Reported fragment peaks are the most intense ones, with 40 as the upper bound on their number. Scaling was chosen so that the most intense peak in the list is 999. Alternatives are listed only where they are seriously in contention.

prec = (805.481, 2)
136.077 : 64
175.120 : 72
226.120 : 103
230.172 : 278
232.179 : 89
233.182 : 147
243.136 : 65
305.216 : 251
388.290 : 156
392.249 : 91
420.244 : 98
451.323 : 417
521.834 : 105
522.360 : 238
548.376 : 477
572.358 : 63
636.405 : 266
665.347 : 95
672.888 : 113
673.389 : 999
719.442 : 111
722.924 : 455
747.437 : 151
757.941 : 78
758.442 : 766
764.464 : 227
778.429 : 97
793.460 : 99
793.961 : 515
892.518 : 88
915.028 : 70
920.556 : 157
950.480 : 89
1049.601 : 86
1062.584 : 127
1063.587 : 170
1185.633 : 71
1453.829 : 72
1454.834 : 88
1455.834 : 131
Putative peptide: (tmtpro)-DGTSLLGNPK(tmtpro)
Certainty: 99%
Other candidates: none found
Modifications: a TMTpro tag on the N-terminus and a TMTpro tag on K10
Elemental formula: C58[13C]14H122N14[15N]4O22
Calculated monoisotopic mass: 1608.9332 Da
Explained intensity: 23%
Backbone bonds with an ion: 6 of 9
Source protein: Junctional adhesion molecule B (Jam2, Q9JI59)
Species: Mus musculus
Neutral mass: 1608.947 Da
Order not shown by the fragments: G2-S4, G7-N8
Peak annotations: 305.216 is whole tag; 392.249 is a1; 420.244 is b1; 451.323 is y1; 548.376 is y2; 665.347 is b4; 719.442 is y4; 778.429 is b5; 1062.584 is b8

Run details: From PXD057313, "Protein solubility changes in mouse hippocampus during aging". The sample was obtained from Mus musculus. Sample conditions: run type: fraction series; material: hippocampus; fraction: 1. Proteins were proteolysed with trypsin. MS instrument: Orbitrap Exploris 480 | fragmentation: HCD.